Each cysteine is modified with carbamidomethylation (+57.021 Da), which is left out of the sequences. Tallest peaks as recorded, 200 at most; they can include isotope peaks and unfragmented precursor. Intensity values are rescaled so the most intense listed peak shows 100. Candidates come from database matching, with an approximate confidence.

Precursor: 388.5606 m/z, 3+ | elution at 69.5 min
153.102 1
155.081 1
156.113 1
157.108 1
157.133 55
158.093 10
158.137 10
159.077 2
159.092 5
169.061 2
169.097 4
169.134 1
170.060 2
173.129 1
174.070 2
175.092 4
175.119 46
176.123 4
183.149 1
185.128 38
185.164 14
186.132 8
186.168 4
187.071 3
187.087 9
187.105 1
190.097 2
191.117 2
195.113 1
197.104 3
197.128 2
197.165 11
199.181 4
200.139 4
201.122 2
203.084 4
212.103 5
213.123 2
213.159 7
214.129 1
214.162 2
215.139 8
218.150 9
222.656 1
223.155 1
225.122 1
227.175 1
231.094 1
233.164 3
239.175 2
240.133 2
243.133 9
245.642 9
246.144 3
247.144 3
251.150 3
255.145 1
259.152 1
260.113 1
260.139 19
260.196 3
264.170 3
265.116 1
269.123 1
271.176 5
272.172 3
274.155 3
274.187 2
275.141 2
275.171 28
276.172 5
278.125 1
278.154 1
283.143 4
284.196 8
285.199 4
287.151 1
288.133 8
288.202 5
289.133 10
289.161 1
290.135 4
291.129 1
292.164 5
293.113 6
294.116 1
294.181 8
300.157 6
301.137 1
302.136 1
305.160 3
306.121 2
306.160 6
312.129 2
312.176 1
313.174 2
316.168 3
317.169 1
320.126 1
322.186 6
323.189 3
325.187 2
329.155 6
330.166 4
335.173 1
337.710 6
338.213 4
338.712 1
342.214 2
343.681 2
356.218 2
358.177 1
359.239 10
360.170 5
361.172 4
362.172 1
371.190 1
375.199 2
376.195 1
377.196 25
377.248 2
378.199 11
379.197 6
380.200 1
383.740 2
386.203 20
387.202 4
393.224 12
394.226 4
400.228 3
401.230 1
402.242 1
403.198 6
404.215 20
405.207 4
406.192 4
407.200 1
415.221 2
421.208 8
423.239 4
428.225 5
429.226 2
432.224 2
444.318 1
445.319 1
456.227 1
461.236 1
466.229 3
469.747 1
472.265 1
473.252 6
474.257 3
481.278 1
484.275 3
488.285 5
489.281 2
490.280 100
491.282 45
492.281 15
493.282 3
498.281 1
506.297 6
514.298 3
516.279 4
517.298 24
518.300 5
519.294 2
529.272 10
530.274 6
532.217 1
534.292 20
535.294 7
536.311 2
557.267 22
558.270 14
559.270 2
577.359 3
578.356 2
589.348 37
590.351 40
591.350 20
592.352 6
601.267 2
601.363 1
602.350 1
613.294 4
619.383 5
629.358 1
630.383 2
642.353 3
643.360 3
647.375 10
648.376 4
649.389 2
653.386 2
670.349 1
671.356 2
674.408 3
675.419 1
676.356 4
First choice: KYELLLEGAK
ID confidence: 99%
Alternative assignments: -
Modified residues: none
Monoisotopic mass: 1162.6598 Da
Precursor mass error: +0.2 ppm
Intensity explained: 17%
Bond coverage: 7 of 9
Protein match: Non-ribosomal peptide synthetase (SPO0847, Q5LV55)
Protein positions: 786-795
Neutral mass: 1162.660 Da
Order not fixed by the main ion series: K1-Y2, A9-K10
Ion assignments: 218.150 [y2], 275.171 [y3], 404.215 [y4], 517.298 [y5], 259.152 [y5^2+], 630.383 [y6], 292.164 [b2], 421.208 [b3], 534.292 [b4], 647.375 [b5], 200.139 [y2-H2O], 201.122 [y2-NH3], 386.203 [y4-H2O], 274.155 [b2-H2O], 275.141 [b2-NH3], 403.198 [b3-H2O], 516.279 [b4-H2O], 264.170 [a2], 506.297 [a4], 619.383 [a5], 276.172 [y3 isotope], 518.300 [y5 isotope], 535.294 [b4 isotope], 648.376 [b5 isotope]

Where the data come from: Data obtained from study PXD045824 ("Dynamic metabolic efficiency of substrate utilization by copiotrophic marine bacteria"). Species in the dataset: Alteromonas macleodii and Ruegeria pomeroyi DSS-3. The sample: strain: DSS-3; material: cells; medium: glucose + acetate. The enzyme used for digestion was trypsin. Recorded on Orbitrap Fusion.